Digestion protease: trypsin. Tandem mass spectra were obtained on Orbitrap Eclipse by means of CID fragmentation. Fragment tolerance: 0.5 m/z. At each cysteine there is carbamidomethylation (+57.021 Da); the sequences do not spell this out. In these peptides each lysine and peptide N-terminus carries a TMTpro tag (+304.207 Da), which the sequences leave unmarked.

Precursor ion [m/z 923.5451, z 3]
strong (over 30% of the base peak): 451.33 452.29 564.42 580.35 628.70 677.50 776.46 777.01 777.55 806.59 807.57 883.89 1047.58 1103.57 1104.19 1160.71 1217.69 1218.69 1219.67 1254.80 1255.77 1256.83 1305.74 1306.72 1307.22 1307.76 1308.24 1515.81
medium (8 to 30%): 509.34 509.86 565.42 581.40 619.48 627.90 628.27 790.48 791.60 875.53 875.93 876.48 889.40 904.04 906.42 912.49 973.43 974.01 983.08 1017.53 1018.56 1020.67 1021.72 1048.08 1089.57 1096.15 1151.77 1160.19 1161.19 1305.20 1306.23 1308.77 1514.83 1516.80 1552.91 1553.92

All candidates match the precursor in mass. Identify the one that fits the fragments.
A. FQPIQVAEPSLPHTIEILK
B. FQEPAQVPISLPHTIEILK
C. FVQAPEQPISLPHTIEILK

A, that is, FQPIQVAEPSLPHTIEILK.

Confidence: 99%
Assigned peaks:
451.33  y1
509.34  b6^2
564.42  y2
580.35  b2
581.40  b2 13C
627.90  y8^2
677.50  y3
776.46  y11^2
790.48  b4
806.59  y4 or b12^2
1017.53  b6
1020.67  y6
1021.72  y6 13C
1103.57  b17^2
1217.69  b8
1254.80  y8
1514.83  b11